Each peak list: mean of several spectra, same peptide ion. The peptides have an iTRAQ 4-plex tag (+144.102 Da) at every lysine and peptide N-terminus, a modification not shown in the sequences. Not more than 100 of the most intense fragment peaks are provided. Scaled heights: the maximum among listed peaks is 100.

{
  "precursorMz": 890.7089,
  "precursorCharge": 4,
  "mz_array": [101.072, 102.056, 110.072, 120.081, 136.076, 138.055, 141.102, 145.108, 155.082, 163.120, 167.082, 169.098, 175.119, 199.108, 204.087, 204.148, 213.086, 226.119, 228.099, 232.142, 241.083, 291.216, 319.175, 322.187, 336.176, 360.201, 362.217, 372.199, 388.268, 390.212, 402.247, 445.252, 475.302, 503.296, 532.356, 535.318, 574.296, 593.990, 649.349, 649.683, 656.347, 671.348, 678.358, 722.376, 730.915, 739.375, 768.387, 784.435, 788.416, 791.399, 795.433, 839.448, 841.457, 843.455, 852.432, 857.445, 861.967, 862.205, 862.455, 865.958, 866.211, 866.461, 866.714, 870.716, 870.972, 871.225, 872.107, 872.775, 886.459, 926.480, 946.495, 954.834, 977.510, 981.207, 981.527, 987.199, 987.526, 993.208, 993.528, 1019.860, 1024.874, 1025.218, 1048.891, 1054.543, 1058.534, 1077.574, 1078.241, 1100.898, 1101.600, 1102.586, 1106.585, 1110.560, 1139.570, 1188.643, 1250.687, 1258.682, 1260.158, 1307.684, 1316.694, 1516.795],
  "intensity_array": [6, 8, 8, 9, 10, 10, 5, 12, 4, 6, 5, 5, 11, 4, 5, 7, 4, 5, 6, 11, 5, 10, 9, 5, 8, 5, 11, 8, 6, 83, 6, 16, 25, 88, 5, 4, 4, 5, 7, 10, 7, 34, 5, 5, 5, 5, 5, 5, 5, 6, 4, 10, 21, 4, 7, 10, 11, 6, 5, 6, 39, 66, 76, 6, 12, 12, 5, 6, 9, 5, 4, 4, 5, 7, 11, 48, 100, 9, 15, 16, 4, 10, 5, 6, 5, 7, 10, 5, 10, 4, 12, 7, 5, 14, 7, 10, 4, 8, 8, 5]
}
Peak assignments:
175.12	y1
445.25	y5
574.30	y6
671.35	y7
336.18	y7²⁺
784.44	y8
841.46	y9
1101.60	y11
1188.64	y12
1316.69	y13
1516.80	y15
1307.68	y25²⁺
872.11	y25³⁺
1019.86	y30³⁺
232.14	b1
319.18	b2
390.21	b3
503.30	b4
788.42	b7
946.50	b9
593.99	b17³⁺
791.40	b22³⁺
1258.68	y25-H3PO4²⁺
372.20	b3-H2O
857.45	b8-H2O
204.15	a1
362.22	a3
475.30	a4
866.21	precursor-H3PO4⁴⁺
886.46	precursor-NH3⁴⁺
141.10	internal AP-CO
169.10	internal AP
101.07	imm Q
102.06	imm E
120.08	imm F
145.11	whole tag
866.46	precursor-H3PO4⁴⁺ isotope
866.71	precursor-H3PO4⁴⁺ 2nd isotope
1102.59	y11 isotope
Plausible peptides:
#1 SSALPSTSAPANAPARRPS[Phospho]SLQSLFGLPEAAGAR, doubtful
#2 SSALPSTSAPANAPARRPSS[Phospho]LQSLFGLPEAAGAR, doubtful
#3 SSALPSTS[Phospho]APANAPARRPSSLQSLFGLPEAAGAR, doubtful
#4 SSALPS[Phospho]TSAPANAPARRPSSLQSLFGLPEAAGAR, doubtful
The doubt is over which residue is modified.
Protein: Homeobox protein cut-like 1 (Cux1, P53564)

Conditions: The sample was taken from Mus musculus. Fragmentation technique: HCD.